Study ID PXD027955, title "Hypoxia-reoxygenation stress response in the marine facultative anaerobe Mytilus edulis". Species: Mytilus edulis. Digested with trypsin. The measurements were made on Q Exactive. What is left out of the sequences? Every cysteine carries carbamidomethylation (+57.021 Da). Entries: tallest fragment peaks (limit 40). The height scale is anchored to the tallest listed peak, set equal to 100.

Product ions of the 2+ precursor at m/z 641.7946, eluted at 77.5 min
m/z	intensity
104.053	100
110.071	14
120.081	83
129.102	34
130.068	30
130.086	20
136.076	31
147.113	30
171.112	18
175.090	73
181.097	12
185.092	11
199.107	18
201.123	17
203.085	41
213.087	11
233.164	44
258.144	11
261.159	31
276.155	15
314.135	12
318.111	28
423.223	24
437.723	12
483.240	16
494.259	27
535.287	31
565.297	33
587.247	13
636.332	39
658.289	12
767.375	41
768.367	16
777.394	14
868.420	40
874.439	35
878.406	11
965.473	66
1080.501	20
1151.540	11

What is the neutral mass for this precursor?
Neutral mass: 1281.575 Da; formula: (m/z − 1.00728) × 2.

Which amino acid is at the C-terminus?
Lysine (K)

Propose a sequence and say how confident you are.
#1 MADPTMAAAFEK, confident

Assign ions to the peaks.
* 147.113 = y1 +K
* 276.155 = y2 +E
* 423.223 = y3 +F
* 494.259 = y4 +A
* 565.297 = y5 +A
* 636.332 = y6 +A
* 767.375 = y7 +M
* 868.420 = y8 +T
* 965.473 = y9 +P
* 483.240 = y9++
* 1080.501 = y10 +D
* 1151.540 = y11 +A
* 203.085 = b2 +MA
* 318.111 = b3 +D
* 129.102 = y1-H2O
* 130.086 = y1-NH3
* 258.144 = y2-H2O
* 175.090 = a2
* 171.112 = int(PT-CO)
* 181.097 = int(PT-H2O)
* 185.092 = int(DP-CO)
* 199.107 = int(PT)
* 213.087 = int(DP)
* 314.135 = int(DPT)
* 104.053 = M immonium
* 120.081 = F immonium

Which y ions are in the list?
y1, y2, y3, y4, y5, y6, y7, y8, y9, y10 and y11.